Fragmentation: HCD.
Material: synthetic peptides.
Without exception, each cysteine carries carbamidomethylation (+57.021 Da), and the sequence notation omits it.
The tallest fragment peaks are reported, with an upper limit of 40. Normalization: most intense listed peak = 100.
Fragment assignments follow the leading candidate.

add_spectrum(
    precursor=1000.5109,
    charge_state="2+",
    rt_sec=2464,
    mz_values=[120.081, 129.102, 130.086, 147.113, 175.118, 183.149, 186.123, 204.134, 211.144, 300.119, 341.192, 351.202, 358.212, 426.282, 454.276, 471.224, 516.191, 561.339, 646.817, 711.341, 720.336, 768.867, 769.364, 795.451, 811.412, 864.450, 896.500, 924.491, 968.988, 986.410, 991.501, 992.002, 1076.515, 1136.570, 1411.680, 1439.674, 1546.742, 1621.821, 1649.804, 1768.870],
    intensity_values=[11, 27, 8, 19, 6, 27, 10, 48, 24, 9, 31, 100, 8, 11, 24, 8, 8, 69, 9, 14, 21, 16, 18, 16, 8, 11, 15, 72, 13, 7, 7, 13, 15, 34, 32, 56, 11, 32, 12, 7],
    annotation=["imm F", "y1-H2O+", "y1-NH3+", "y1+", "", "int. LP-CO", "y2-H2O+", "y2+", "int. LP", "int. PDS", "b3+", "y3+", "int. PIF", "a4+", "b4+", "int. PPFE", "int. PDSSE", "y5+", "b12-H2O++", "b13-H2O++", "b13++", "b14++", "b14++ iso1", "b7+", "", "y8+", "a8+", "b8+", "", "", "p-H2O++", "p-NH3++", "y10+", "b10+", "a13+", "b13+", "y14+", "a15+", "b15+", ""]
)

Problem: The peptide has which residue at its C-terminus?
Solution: K (lysine).

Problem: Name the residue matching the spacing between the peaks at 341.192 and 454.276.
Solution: The separation is 113.084, consistent with leucine or isoleucine (L/I) at residue mass 113.084.

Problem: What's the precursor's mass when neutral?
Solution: Taking the proton mass 1.00728 off the m/z and then multiplying by 2 gives 1999.007 Da.

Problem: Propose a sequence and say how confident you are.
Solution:
  PSRLPPFEPDSSEPIFGK (99%)

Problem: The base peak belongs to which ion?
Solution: You are looking at y3+ at m/z 351.202, which corresponds to the last 3 residues (FGK), charge 1+.